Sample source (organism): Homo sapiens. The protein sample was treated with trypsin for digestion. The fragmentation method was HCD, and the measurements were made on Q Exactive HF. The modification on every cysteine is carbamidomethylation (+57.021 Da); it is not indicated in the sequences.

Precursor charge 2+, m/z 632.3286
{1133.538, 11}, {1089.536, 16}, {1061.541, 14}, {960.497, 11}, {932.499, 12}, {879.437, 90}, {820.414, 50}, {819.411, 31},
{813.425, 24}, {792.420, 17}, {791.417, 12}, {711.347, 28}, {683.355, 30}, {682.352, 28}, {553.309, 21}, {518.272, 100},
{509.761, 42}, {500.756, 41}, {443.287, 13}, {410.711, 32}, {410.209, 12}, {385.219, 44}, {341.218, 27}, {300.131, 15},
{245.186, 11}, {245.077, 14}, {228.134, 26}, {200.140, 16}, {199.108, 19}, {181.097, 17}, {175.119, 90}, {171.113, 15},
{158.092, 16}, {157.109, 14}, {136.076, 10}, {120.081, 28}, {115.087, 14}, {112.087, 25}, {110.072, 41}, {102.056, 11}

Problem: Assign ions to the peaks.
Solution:
175.119 y1
711.347 y5
879.437 y7
518.272 y8^2+
385.219 b3
553.309 b5
813.425 b7
960.497 b8
1089.536 b9
157.109 y1-H2O
158.092 y1-NH3
509.761 y8-NH3^2+
1133.538 y9-NH3
932.499 a8
1061.541 a9
102.056 immonium E
112.087 immonium R-NH3
120.081 immonium F
136.076 immonium Y

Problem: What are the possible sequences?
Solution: IDRPAPYFER (prob. 0.99)

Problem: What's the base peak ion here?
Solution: Peak at m/z 518.272, assigned y8^2+: the last 8 residues (RPAPYFER), charge 2+.

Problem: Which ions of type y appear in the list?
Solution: y1, y5, y7 and y8.